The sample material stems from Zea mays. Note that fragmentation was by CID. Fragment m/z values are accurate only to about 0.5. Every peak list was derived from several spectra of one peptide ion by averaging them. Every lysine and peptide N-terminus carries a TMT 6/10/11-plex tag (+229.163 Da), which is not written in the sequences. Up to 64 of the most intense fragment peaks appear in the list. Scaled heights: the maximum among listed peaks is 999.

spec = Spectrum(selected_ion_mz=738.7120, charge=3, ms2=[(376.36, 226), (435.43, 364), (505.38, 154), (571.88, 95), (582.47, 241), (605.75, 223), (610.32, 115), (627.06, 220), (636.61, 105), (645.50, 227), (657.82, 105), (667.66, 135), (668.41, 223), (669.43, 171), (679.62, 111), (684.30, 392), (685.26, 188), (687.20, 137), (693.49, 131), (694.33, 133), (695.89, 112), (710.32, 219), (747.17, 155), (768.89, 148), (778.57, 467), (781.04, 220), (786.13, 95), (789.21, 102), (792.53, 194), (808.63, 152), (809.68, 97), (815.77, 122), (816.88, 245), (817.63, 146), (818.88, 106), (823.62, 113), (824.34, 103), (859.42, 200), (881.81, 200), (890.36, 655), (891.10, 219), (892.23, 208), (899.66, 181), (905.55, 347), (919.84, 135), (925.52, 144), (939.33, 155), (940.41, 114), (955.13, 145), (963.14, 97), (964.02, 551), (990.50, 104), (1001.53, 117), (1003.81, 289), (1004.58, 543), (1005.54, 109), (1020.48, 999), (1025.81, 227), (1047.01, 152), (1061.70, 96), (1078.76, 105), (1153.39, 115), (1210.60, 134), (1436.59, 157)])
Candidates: {"EGNFDLVGNNM[+15.9949]PVFFIR": "99%"}
Theoretical neutral mass: 2213.1142 Da
Share of listed intensity explained: 41%
Source protein: Catalase isozyme 1 (CAT1, P18122)
Location: 130-146
Order taken from the database: E1-D5, P12-V13
Peak identities:
435.43,y3
582.47,y4
636.61,b10-H2O 2+
645.50,b10 2+
778.57,y6
792.53,b5
890.36,b14 2+
905.55,b6
925.52,y7
955.13,b15-H2O 2+
964.02,b15 2+
1004.58,b7
1005.54,b7 13C
1020.48,b16 2+
1061.70,b8
1210.60,y10